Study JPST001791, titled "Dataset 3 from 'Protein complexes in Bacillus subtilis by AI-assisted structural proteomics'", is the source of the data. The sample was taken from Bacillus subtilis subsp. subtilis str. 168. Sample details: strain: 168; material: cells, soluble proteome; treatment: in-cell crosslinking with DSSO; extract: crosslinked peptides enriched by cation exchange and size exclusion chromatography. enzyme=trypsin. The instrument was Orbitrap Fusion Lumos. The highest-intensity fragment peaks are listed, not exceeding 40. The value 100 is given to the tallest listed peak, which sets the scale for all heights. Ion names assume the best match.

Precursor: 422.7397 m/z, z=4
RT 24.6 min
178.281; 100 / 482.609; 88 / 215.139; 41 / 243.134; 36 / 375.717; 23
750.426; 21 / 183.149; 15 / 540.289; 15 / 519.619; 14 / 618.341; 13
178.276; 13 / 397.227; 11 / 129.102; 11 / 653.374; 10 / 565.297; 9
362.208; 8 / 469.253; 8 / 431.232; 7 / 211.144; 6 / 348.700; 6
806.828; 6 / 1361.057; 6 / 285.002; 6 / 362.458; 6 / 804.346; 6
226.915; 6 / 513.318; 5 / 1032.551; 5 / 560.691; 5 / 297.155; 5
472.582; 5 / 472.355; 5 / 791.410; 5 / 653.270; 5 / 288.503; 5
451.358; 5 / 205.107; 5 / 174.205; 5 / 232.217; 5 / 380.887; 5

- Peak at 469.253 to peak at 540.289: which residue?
  gap=71.036; residue=alanine (A); residue mass=71.037

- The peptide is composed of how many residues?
  The peptide has 15 residues.

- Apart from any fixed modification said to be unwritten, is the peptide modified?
  The answer is no.

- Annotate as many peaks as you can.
  y13 3+ = 482.609, a2 = 215.139, b2 = 243.134, y7 2+ = 375.717, y7 = 750.426, internal-PL-CO = 183.149, y5 = 540.289, y11 2+ = 618.341, y1-H2O = 129.102, y6 = 653.374, y13 4+ = 362.208, y4 = 469.253, y8-H2O 2+ = 431.232, internal-PL = 211.144, b6 2+ = 348.700, y13 4+ M+1 = 362.458

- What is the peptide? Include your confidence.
  IEPLKDIEPIAHQGK
Confidence: 99%